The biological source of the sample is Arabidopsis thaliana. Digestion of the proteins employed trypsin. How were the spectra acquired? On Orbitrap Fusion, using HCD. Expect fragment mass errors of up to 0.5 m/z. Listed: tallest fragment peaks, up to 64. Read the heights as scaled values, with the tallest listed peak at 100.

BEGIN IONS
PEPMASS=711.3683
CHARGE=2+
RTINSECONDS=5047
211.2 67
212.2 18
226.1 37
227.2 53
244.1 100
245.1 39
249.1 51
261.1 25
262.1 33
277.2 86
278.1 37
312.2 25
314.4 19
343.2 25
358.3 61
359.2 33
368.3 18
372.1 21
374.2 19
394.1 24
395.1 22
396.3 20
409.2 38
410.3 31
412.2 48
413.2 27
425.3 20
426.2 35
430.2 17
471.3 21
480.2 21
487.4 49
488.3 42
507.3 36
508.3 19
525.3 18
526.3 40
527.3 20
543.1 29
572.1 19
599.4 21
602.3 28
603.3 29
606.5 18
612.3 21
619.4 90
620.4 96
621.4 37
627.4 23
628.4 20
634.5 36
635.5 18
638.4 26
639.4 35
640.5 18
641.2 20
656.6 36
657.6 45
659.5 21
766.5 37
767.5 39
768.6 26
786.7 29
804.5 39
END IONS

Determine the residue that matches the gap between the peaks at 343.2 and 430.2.
The gap comes to 87.0. The residue that fits is serine (S), residue mass 87.0.

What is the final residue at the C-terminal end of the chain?
Asparagine, N.

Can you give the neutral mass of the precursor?
It is 1420.722 Da, since (m/z − 1.00728) × 2 gives that value.

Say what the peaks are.
244.1 (b2); 619.4 (y5); 227.2 (b2-NH3); 526.3 (b5-NH3); 409.2 (y3); 766.5 (y6); 262.1 (y2); 602.3 (y5-NH3); 638.4 (b6-H2O); 343.2 (b3); 525.3 (b5-H2O); 430.2 (b4)

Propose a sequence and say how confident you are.
  ENVSLLFPIFEN (99%)

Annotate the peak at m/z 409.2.
m/z 409.2: y3, the last 3 residues (FEN), charge 1+.